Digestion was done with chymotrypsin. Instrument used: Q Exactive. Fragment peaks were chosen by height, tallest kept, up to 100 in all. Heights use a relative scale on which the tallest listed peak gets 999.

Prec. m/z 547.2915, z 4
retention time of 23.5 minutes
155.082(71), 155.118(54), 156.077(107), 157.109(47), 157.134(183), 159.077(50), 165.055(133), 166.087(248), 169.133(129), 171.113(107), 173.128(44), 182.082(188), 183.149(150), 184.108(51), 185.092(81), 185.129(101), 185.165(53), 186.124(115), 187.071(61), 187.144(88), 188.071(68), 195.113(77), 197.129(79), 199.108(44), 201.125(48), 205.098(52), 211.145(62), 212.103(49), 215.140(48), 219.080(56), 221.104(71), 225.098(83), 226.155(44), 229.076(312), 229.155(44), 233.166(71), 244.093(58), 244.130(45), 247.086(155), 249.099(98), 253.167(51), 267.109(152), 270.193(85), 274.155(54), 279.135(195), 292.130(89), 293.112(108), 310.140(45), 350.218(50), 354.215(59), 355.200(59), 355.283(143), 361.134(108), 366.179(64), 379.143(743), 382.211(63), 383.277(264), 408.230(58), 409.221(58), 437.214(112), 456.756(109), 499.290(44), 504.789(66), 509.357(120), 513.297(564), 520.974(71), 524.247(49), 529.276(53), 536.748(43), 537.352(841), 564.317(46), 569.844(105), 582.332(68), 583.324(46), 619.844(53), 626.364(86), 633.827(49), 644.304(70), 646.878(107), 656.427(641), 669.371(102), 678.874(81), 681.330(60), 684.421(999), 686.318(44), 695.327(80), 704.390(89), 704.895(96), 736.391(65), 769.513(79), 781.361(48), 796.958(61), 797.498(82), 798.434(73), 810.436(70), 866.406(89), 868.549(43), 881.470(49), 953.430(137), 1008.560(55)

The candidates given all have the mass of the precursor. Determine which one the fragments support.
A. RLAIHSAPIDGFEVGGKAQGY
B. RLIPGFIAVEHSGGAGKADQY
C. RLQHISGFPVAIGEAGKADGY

Result: B, RLIPGFIAVEHSGGAGKADQY. b and y ions that find a matching peak: 2 for A, 13 for B and 3 for C.

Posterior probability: 0.99
Identified fragments:
- 182.082: y1
- 253.167: b2-NH3
- 270.193: b2
- 292.130: y2-H2O
- 293.112: y2-NH3
- 310.140: y2
- 355.283: a3
- 366.179: internal VEH
- 383.277: b3
- 437.214: internal AVEH
- 509.357: a5
- 536.748: y11-H2O++
- 537.352: b5
- 564.317: b17+++
- 656.427: a6
- 681.330: y6
- 684.421: b6
- 686.318: y14-H2O++
- 695.327: y14++
- 769.513: a7
- 797.498: b7
- 866.406: y9
- 868.549: b8
- 953.430: y10